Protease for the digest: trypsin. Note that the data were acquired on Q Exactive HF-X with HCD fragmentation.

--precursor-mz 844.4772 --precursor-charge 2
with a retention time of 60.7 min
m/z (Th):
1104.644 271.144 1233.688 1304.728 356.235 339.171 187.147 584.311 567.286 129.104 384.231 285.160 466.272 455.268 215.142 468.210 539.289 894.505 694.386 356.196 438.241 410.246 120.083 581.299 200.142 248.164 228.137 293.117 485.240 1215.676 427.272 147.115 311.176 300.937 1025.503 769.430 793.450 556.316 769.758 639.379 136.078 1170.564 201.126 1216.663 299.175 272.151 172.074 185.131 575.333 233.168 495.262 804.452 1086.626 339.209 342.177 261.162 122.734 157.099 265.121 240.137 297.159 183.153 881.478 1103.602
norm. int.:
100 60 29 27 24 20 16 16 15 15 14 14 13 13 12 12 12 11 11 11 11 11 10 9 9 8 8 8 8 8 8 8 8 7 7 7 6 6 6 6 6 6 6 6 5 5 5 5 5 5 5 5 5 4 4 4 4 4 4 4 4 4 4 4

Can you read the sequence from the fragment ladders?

Precursor: m/z 844.4772; charge: 2+; neutral mass: 1686.940 Da.

y-ion ladder, read starting at the C-terminus, from H2O plus a proton (19.018):
y1 147.115: +128.097 = K
y2 248.164: +101.049 = T
y4 466.272: +218.108 = possibly A + F (order not shown)
y5 581.299: +115.027 = D
y6 694.386: +113.087 = L/I
y7 793.450: +99.064 = V
y8 894.505: +101.055 = T
y10 1104.644: +210.139 = possibly L/I + P (order not shown)
y11 1233.688: +129.044 = E
y12 1304.728: +71.040 = A
Beyond the last y ion, up to the whole peptide (MH+): 383.22 = an unresolved gap

In the b series, reading runs from the N-terminus and begins at a proton (1.007):
b? 157.099: +156.092 = possibly R, or G + V (order not shown)
b? 271.144: +114.045 = N
b? 384.231: +113.087 = L/I
b? 455.268: +71.037 = A
b? 584.311: +129.043 = E

Result: <gap 156.092>NLAE<gap 210.139>TVLD<gap 218.108>TK, incomplete where a mass is shown. Mass does not tell L from I, so L stands for either.

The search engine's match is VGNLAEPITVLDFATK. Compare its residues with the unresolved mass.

156.092 = VG (calculated 156.090)
210.139 = PI (calculated 210.137)
218.108 = FA (calculated 218.106)
Total: 1686.919 Da calculated, 1686.940 Da from the precursor.

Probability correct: 99%
Peak assignments:
| m/z | ion |
|---|---|
| 147.12 | y1 |
| 248.16 | y2 |
| 466.27 | y4 |
| 581.30 | y5 |
| 694.39 | y6 |
| 793.45 | y7 |
| 894.51 | y8 |
| 1104.64 | y10 |
| 1233.69 | y11 |
| 1304.73 | y12 |
| 157.10 | b2 |
| 271.14 | b3 |
| 384.23 | b4 |
| 455.27 | b5 |
| 584.31 | b6 |
| 1086.63 | y10-H2O |
| 1215.68 | y11-H2O |
| 1216.66 | y11-NH3 |
| 438.24 | b5-NH3 |
| 567.29 | b6-NH3 |
| 129.10 | a2 |
| 356.24 | a4 |
| 427.27 | a5 |
| 556.32 | a6 |
| 172.07 | GN internal |
| 185.13 | LA internal |
| 187.15 | IT-CO internal |
| 200.14 | NL-CO internal |
| 201.13 | TV internal |
| 215.14 | IT internal |
| 228.14 | NL internal |
| 285.16 | GNL internal |
| 299.18 | NLA internal |
| 356.20 | GNLA internal |
| 639.38 | PITVLD internal |
| 120.08 | F immonium |